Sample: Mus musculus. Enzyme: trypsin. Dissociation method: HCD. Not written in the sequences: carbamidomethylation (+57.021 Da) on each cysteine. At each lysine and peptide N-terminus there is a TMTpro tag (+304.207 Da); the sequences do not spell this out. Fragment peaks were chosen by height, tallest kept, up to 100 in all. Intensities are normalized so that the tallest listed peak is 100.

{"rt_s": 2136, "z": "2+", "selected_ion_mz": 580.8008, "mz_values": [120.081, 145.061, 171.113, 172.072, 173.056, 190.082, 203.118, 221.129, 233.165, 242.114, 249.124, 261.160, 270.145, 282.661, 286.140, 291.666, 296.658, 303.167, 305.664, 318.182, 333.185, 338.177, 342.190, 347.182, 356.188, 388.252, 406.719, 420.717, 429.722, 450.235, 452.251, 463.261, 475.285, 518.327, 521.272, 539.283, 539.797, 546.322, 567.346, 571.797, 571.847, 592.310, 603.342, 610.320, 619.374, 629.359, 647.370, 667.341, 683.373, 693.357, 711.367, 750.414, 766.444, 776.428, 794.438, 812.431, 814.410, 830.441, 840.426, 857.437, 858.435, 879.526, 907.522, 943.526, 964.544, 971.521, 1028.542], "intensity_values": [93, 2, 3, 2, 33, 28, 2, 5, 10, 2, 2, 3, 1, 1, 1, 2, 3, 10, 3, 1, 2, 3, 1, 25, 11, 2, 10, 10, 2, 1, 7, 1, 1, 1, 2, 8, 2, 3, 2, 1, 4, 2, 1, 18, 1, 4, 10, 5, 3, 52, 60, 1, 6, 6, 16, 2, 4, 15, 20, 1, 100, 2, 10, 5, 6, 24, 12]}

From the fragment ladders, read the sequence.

The neutral mass calculated from the precursor m/z 580.8008 and charge 2+ is 1159.587 Da.

With water plus a proton (19.018) as the starting point, the y ladder from the C-terminus reads:
y2 190.082: +171.064 = a mass that would fit G + N
y3 303.167: +113.085 = L/I
y4 450.235: +147.068 = F
Step from the final y ion to the whole peptide (MH+): 710.36 = a gap, left open

b series, N-terminal end first, starting from the mass of a proton (1.007):
b1 452.251: +451.244 = M(+15.99) with the terminal +304.21
b2 539.283: +87.032 = S
b3 610.320: +71.037 = A
b4 711.367: +101.047 = T
b5 858.435: +147.068 = F
b6 971.521: +113.086 = L/I
b7 1028.542: +57.021 = G
MH+ minus water minus the last b ion: 114.04 = N

This spectrum was matched to M[+15.9949]SATFIGN, which has a computed mass of 1159.587 Da. Note that the steps do not separate L from I.

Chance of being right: 99%
Annotated peaks: b5+ (858.435); immonium F (120.081); b4+ (711.367); b4-H2O+ (693.357); y2-NH3+ (173.056); y2+ (190.082); b6+ (971.521); b5-H2O+ (840.426); b3+ (610.320); b5-CH4SO+ (794.438); a5+ (830.441); b7+ (1028.542); int FI-CO (233.165); b6-CH4SO+ (907.522); y3+ (303.167); b4-CH4SO+ (647.370); b2+ (539.283); b1+ (452.251); b7-CH4SO+ (964.544); int TF-CO (221.129); a6+ (943.526); b3-CH4SO+ (546.322); int FI (261.160); int IG (171.113); a4+ (683.373); int TF (249.124); b2-H2O+ (521.272); b3-H2O+ (592.310); y2-H2O+ (172.072); b2-CH4SO+ (475.285); parent-H2O++ (571.797); y4+ (450.235); int FIG (318.182); y3-NH3+ (286.140)